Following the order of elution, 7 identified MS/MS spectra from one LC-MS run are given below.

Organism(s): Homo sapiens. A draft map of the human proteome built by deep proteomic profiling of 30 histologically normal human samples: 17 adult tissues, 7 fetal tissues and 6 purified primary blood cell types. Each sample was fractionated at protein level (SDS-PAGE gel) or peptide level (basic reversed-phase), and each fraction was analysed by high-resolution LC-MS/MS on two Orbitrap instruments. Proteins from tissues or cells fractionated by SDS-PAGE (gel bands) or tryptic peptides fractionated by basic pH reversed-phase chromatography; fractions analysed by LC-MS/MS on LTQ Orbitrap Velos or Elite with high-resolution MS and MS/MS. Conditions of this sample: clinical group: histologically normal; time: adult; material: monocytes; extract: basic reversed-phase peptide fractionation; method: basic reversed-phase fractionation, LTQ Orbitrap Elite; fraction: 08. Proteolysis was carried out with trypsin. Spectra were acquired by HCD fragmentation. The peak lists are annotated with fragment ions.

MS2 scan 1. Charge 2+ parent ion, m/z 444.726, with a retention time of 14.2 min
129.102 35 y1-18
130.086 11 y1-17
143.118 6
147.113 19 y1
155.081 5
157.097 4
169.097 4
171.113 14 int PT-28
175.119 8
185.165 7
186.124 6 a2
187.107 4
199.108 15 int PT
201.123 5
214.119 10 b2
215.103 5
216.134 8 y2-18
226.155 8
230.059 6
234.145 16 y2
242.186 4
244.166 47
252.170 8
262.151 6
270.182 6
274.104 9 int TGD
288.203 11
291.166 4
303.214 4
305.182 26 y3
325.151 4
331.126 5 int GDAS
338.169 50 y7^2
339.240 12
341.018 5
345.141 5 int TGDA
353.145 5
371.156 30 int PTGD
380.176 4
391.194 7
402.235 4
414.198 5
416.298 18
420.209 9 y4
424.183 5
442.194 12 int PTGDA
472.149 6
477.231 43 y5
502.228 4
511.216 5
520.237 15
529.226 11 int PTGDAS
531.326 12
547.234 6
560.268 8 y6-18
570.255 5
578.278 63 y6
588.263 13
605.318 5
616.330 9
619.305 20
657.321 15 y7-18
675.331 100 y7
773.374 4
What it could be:
#1 (+43.01)-AVPTGDASK | 0.99
Taxon: Homo sapiens
Order not shown by the fragments: A1-V2

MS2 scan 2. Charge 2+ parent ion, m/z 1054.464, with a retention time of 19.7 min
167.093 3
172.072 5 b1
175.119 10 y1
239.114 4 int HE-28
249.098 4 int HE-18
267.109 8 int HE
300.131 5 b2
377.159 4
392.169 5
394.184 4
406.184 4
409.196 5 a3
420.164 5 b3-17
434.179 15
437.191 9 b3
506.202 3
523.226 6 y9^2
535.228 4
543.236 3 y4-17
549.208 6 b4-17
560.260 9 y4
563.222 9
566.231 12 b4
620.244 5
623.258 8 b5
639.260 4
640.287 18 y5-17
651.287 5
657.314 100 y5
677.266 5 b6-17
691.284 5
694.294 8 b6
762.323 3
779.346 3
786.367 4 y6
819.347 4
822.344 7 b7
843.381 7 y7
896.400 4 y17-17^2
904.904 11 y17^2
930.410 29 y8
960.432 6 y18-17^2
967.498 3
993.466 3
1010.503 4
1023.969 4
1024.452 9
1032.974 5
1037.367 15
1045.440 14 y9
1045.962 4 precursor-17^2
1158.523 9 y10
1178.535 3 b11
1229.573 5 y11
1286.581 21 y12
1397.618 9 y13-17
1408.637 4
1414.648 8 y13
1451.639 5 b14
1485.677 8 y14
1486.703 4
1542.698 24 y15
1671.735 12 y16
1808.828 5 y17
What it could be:
#1 (+43.01)-QQHEGAQGALDSGEPPQC(+57.02)R | 0.99
Taxon: Homo sapiens
Order not shown by the fragments: P16-C18

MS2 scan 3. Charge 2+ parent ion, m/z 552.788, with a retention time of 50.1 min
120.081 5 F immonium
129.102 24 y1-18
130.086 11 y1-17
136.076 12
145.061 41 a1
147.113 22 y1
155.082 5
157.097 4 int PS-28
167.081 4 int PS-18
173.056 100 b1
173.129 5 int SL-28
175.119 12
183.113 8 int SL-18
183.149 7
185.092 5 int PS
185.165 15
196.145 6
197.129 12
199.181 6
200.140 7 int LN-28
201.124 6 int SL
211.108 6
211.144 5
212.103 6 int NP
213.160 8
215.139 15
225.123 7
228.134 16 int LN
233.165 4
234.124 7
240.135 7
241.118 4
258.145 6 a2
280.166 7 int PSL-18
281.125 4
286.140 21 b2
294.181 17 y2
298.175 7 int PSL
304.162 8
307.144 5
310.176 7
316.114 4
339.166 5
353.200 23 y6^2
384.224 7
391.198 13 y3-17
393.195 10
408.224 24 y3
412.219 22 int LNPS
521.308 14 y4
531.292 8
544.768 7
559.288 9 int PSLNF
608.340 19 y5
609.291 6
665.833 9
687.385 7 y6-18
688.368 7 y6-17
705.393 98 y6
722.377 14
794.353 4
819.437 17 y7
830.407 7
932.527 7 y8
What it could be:
#1 (+43.01)-ELNPSLNFK | 0.99
Taxon: Homo sapiens
Order not shown by the fragments: none

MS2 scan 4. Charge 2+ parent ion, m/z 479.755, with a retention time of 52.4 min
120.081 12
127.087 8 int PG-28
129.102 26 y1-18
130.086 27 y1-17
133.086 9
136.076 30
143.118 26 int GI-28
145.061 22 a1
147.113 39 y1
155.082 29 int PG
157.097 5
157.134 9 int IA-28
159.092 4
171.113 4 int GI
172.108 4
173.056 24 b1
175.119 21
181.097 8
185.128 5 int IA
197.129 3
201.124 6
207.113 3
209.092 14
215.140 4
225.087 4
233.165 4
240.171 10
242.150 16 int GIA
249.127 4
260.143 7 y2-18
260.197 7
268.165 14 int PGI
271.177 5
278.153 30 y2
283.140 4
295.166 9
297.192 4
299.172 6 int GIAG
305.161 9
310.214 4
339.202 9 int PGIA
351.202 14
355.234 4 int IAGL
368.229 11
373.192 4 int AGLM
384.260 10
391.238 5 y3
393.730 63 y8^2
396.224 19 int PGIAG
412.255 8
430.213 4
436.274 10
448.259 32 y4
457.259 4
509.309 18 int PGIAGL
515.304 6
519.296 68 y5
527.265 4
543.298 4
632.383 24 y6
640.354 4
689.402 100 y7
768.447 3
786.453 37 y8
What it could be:
#1 (+43.01)-EPGIAGLMK | 0.99
Taxon: Homo sapiens
Order not shown by the fragments: none

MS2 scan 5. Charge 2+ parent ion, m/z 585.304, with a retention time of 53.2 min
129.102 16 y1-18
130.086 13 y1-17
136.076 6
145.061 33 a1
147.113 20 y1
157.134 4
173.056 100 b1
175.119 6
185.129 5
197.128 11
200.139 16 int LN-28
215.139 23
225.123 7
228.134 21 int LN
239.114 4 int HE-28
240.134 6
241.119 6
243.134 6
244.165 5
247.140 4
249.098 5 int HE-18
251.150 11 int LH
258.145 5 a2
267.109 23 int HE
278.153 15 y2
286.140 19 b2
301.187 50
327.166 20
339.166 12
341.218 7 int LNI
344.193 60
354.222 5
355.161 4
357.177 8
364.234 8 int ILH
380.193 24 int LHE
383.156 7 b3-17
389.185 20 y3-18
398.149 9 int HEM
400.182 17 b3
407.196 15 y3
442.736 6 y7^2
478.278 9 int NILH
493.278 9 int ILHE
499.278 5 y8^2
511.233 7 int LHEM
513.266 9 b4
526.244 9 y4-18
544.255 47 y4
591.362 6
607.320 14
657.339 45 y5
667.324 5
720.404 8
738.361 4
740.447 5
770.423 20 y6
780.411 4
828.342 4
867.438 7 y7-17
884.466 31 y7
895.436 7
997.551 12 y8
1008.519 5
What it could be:
#1 (+43.01)-ELNILHEMK | 0.99
Taxon: Homo sapiens
Order not shown by the fragments: none

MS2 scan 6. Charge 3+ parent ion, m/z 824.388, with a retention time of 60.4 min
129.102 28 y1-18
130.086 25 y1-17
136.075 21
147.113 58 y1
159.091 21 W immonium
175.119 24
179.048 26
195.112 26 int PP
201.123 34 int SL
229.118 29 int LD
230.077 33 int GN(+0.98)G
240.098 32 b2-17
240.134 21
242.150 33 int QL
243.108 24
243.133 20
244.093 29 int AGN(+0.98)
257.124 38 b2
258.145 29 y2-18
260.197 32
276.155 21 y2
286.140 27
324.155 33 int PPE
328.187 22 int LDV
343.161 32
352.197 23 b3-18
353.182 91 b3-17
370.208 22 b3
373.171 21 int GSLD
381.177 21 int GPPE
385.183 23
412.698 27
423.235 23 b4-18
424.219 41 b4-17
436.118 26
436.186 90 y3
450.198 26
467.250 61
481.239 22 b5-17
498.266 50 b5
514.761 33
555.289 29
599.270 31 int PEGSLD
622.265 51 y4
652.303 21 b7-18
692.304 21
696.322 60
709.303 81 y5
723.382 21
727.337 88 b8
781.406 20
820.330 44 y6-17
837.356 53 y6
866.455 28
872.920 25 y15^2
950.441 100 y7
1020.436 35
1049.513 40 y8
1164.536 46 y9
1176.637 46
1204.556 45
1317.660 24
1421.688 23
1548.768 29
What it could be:
#1 QQLAGN(+0.98)GGPPEGSLDVLQSWC(+57.02)EK | 0.99
Order not shown by the fragments: A4-G5, N6-G8, P9-L14

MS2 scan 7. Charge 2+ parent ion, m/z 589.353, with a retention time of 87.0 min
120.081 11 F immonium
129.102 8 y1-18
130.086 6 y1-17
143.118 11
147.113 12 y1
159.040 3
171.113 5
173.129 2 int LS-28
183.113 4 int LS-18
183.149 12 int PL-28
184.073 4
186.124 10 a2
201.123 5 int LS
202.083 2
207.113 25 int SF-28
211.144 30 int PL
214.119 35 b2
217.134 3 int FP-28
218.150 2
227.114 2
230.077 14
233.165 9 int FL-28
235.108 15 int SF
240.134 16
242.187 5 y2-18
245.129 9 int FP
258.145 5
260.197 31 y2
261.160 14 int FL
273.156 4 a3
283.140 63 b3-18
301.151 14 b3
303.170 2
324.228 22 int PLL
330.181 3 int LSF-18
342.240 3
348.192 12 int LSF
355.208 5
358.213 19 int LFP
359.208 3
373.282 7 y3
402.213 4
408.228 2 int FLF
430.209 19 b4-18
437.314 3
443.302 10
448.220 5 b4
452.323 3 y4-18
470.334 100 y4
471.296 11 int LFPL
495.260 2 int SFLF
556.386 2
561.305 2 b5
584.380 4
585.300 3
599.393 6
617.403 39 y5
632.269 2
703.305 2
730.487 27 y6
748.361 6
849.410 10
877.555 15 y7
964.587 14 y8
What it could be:
#1 (+43.01)-GLSFLFPLLK | 0.99
Taxon: Homo sapiens
Order not shown by the fragments: G1-L2